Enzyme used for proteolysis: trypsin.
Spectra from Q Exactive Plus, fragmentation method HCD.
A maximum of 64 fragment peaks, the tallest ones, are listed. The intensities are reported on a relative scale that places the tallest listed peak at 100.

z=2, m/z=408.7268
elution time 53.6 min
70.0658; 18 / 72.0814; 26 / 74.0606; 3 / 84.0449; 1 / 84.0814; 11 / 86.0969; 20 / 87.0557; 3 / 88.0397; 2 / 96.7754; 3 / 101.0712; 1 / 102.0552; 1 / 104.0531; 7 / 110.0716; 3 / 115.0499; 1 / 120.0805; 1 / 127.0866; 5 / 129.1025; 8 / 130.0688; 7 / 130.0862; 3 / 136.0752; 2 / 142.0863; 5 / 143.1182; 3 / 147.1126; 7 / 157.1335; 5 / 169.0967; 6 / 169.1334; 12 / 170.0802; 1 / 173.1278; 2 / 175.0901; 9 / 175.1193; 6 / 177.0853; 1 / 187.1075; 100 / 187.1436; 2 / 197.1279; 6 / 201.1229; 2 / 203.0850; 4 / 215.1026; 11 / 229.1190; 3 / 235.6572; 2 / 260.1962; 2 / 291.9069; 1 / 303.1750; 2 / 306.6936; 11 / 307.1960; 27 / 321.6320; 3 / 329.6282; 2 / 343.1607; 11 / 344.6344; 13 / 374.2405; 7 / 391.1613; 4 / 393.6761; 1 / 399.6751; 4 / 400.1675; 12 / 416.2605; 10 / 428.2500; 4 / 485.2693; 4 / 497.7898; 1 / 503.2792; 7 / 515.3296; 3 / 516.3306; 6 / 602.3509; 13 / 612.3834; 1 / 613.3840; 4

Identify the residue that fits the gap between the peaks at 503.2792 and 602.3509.
Gap: 99.0717 | Match: valine (V) | Residue mass: 99.0684

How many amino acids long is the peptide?
Length: 7 residues.

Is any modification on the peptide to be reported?
No, none to report.

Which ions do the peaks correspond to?
V immonium (72.0814), E-H2O immonium (84.0449), K-NH3 immonium (84.0814), L/I immonium (86.0969), N immonium (87.0557), a1+ (88.0397), E immonium (102.0552), y1-H2O+ (129.1025), y1-NH3+ (130.0862), y1+ (147.1126), a2+ (187.1075), int VE-CO (201.1229), b2+ (215.1026), int VE (229.1190), y2+ (260.1962), int VEN (343.1607), y3+ (374.2405), y4-H2O+ (485.2693), y4+ (503.2792), y5+ (602.3509)

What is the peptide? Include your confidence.
1. DVVENIK (0.98)

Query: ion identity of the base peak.
It is a2+ at m/z 187.1075: the first 2 residues (DV), charge 1+, minus CO.

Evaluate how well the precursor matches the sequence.
The theoretical m/z is 408.7267, which gives an error of +0.2 ppm.

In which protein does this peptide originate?
Prophage bactoprenol glucosyl transferase homolog (yfdH, P77293, Escherichia coli), residues 162 to 168.

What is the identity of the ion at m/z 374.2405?
m/z 374.2405, ion y3+, the last 3 residues (NIK), charge 1+.